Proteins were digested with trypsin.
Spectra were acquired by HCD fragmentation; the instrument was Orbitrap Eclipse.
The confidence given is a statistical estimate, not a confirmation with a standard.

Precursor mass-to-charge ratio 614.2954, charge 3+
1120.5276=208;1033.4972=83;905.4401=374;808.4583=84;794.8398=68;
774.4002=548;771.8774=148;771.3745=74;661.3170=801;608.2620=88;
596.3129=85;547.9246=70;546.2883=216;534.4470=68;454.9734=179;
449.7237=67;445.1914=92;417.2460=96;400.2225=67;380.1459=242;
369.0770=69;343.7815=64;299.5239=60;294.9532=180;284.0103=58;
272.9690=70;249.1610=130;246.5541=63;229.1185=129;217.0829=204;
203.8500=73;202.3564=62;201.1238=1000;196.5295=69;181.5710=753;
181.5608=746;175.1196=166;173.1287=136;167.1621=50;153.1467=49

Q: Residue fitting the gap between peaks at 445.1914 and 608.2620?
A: The gap is 163.0706, which matches tyrosine (Y), residue mass 163.0633.

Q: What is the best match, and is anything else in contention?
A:
- DISEYLSQMIDELER (prob. 0.99)

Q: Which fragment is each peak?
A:
y1 175.1196
a2 201.1238
int(SE) 217.0829
b2 229.1185
int(SEY) 380.1459
y3-17 400.2225
y3 417.2460
b4 445.1914
y4 546.2883
b5 608.2620
y5 661.3170
y6 774.4002
y7 905.4401
y8 1033.4972
y9 1120.5276